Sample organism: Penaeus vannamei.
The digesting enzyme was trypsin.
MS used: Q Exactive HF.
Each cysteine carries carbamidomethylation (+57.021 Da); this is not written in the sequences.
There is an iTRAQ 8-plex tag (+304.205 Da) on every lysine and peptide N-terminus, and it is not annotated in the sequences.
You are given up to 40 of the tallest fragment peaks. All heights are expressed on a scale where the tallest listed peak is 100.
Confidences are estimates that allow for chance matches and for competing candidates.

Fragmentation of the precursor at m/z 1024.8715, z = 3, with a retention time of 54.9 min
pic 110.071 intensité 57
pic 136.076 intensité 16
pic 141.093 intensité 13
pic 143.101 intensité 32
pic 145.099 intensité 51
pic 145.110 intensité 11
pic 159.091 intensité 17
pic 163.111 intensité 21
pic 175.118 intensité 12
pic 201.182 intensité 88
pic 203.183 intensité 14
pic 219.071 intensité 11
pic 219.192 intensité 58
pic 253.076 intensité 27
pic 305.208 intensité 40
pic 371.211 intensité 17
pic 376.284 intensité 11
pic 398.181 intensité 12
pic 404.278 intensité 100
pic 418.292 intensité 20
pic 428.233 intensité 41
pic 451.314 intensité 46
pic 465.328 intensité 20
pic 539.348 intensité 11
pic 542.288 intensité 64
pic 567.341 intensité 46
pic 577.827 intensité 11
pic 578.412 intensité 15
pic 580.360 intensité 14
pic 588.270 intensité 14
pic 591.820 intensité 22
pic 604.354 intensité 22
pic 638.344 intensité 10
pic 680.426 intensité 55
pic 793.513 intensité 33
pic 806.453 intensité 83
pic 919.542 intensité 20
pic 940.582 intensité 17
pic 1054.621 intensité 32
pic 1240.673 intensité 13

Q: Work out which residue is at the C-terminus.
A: K, that is, lysine.

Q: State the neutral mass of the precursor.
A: Computed: 3071.593 Da. Method: (m/z − 1.00728) × 3.

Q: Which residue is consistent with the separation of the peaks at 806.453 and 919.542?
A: The gap equals 113.089 and corresponds to leucine or isoleucine (L/I), which has a residue mass of 113.084.

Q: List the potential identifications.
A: VYILFNPWNEHDGTYLPEEK - confident

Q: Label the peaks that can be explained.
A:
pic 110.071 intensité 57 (imm. H)
pic 136.076 intensité 16 (imm. Y)
pic 141.093 intensité 13 (none)
pic 143.101 intensité 32 (none)
pic 145.099 intensité 51 (none)
pic 145.110 intensité 11 (none)
pic 159.091 intensité 17 (imm. W)
pic 163.111 intensité 21 (none)
pic 175.118 intensité 12 (none)
pic 201.182 intensité 88 (none)
pic 203.183 intensité 14 (none)
pic 219.071 intensité 11 (none)
pic 219.192 intensité 58 (none)
pic 253.076 intensité 27 (none)
pic 305.208 intensité 40 (none)
pic 371.211 intensité 17 (none)
pic 376.284 intensité 11 (a1)
pic 398.181 intensité 12 (internal NPW)
pic 404.278 intensité 100 (b1)
pic 418.292 intensité 20 (none)
pic 428.233 intensité 41 (none)
pic 451.314 intensité 46 (y1)
pic 465.328 intensité 20 (none)
pic 539.348 intensité 11 (a2)
pic 542.288 intensité 64 (none)
pic 567.341 intensité 46 (b2)
pic 577.827 intensité 11 (none)
pic 578.412 intensité 15 (none)
pic 580.360 intensité 14 (y2)
pic 588.270 intensité 14 (none)
pic 591.820 intensité 22 (none)
pic 604.354 intensité 22 (none)
pic 638.344 intensité 10 (none)
pic 680.426 intensité 55 (b3)
pic 793.513 intensité 33 (b4)
pic 806.453 intensité 83 (y4)
pic 919.542 intensité 20 (y5)
pic 940.582 intensité 17 (b5)
pic 1054.621 intensité 32 (b6)
pic 1240.673 intensité 13 (y8)

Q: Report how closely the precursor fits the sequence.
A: By calculation the m/z is 1024.8691, which means an error of +2.4 ppm.

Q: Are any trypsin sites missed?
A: Count: 0.

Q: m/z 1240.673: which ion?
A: That peak, m/z 1240.673, is y8: the last 8 residues (GTYLPEEK), charge 1+.